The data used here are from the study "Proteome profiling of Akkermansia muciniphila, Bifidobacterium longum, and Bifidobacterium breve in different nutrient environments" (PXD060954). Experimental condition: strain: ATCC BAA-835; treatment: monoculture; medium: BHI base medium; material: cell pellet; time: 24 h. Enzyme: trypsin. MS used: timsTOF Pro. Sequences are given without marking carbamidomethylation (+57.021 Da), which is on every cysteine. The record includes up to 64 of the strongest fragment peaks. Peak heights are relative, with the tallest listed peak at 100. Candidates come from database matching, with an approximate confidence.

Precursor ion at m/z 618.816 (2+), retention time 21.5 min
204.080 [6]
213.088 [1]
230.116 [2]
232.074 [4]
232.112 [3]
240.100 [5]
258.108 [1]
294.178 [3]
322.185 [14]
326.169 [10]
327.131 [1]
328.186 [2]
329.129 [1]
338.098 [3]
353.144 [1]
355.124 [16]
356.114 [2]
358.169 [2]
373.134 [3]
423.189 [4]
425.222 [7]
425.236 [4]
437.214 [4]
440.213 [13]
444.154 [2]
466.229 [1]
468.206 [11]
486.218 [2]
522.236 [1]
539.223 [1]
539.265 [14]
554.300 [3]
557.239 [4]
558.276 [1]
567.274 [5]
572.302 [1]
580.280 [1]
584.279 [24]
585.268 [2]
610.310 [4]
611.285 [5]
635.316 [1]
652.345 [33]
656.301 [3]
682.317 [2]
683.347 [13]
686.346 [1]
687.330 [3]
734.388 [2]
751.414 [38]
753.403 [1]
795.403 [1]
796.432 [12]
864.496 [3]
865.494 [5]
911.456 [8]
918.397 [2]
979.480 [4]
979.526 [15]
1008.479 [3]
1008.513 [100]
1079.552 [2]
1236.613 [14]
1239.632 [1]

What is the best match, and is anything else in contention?
EQDIVLNMFK (very high, 99%)

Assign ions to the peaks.
y2 = 294.178 | y3 = 425.222 | y4 = 539.265 | y5 = 652.345 | y6 = 751.414 | y7 = 864.496 | y8 = 979.526 | y9²⁺ = 554.300 | b2 = 258.108 | b3 = 373.134 | b4 = 486.218 | y4-NH3 = 522.236 | y5-NH3 = 635.316 | y6-NH3 = 734.388 | b2-H2O = 240.100 | b3-H2O = 355.124 | b3-NH3 = 356.114 | b4-H2O = 468.206 | b5-H2O = 567.274 | a2 = 230.116 | p-NH3²⁺ = 610.310 | int DIV = 328.186

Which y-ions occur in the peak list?
y2, y3, y4, y5, y6, y7, y8 and y9.